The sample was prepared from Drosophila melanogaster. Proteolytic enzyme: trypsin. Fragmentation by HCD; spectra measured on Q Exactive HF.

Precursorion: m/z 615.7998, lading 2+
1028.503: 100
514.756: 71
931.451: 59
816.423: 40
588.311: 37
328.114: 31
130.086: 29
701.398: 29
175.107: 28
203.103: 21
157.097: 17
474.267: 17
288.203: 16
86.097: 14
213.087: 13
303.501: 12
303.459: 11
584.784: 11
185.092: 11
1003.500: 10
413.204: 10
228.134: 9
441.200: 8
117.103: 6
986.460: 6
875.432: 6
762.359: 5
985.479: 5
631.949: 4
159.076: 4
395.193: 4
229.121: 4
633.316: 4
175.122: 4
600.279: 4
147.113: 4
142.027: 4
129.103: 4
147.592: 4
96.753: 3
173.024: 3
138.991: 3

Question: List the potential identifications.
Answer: TTPDDINGELR, 99%

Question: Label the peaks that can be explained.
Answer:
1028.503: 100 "y(9)"
514.756: 71 "y(9)^2"
931.451: 59 "y(8)"
816.423: 40 "y(7)"
588.311: 37 "y(5)"
328.114: 31 "int. PDD"
130.086: 29 "unassigned"
701.398: 29 "y(6)"
175.107: 28 "a(2)"
203.103: 21 "b(2)"
157.097: 17 "unassigned"
474.267: 17 "y(4)"
288.203: 16 "y(2)"
86.097: 14 "Imm-L/I"
213.087: 13 "int. PD"
303.501: 12 "unassigned"
303.459: 11 "unassigned"
584.784: 11 "unassigned"
185.092: 11 "b(2)-H2O"
1003.500: 10 "unassigned"
413.204: 10 "unassigned"
228.134: 9 "int. IN"
441.200: 8 "int. PDDI"
117.103: 6 "unassigned"
986.460: 6 "unassigned"
875.432: 6 "unassigned"
762.359: 5 "unassigned"
985.479: 5 "unassigned"
631.949: 4 "unassigned"
159.076: 4 "unassigned"
395.193: 4 "unassigned"
229.121: 4 "int. DI"
633.316: 4 "unassigned"
175.122: 4 "y(1)"
600.279: 4 "unassigned"
147.113: 4 "unassigned"
142.027: 4 "unassigned"
129.103: 4 "unassigned"
147.592: 4 "unassigned"
96.753: 3 "unassigned"
173.024: 3 "unassigned"
138.991: 3 "unassigned"

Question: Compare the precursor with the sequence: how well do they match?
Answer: Calc. m/z 615.8017, error -3.0 ppm.